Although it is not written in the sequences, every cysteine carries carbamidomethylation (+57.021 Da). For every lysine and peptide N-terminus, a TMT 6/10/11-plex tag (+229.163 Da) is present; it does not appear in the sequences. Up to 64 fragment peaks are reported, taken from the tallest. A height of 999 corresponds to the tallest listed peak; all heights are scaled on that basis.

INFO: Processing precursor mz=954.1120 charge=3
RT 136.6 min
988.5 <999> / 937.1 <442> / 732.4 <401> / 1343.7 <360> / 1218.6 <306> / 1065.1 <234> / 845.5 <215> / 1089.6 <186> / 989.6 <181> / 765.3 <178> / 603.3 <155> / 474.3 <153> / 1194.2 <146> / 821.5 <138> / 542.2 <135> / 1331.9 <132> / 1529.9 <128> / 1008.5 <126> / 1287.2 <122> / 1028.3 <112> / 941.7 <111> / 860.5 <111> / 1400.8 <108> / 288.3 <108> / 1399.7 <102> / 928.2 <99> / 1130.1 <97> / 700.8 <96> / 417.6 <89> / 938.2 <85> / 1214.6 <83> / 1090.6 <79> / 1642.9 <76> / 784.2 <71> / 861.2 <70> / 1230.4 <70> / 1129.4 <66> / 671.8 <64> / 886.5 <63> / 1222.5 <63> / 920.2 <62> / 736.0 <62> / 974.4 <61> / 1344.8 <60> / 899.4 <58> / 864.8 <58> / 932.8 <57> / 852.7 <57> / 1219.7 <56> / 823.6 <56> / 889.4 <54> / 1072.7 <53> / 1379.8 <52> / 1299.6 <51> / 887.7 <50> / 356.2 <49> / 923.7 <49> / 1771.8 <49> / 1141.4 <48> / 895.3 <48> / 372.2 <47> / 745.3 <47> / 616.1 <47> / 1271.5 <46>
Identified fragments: 288.3 is y2, 474.3 is y4, 603.3 is y5, 732.4 is y6, 765.3 is b11^2, 845.5 is y7, 860.5 is b5, 886.5 is b13^2, 937.1 is y16^2, 988.5 is b6, 989.6 is b6 M+1, 1008.5 is b15^2, 1065.1 is b16^2, 1089.6 is y9, 1090.6 is y9 M+1, 1194.2 is b18^2, 1214.6 is b8, 1218.6 is y10, 1219.7 is y10 M+1, 1222.5 is b19^2, 1287.2 is b20^2, 1331.9 is y11, 1343.7 is b9 or b21^2, 1400.8 is b10, 1529.9 is b11, 1642.9 is b12, 1771.8 is b13
Putative IDs:
1) LESWDQPEEGEIEDELEEGEIR | 99%
Mass error: +0.2 ppm | Explained intensity: 67% | Backbone bonds with an ion: 13 of 21 | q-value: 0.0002 | Species: Paratrimastix pyriformis | Measured neutral mass: 2859.314 Da | Order taken from the database: L1-D5, P7-E8, E9-G10, D14-E15, I21-R22

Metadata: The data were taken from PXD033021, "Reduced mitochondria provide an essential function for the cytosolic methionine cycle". Organism(s): Paratrimastix pyriformis. The sample: material: cells; tmt channels: differential centrifugation subcellular fractions (LOPIT). The protease used was trypsin. Fragmentation: CID; instrument: Orbitrap Fusion. Fragment tolerance: 0.5 m/z.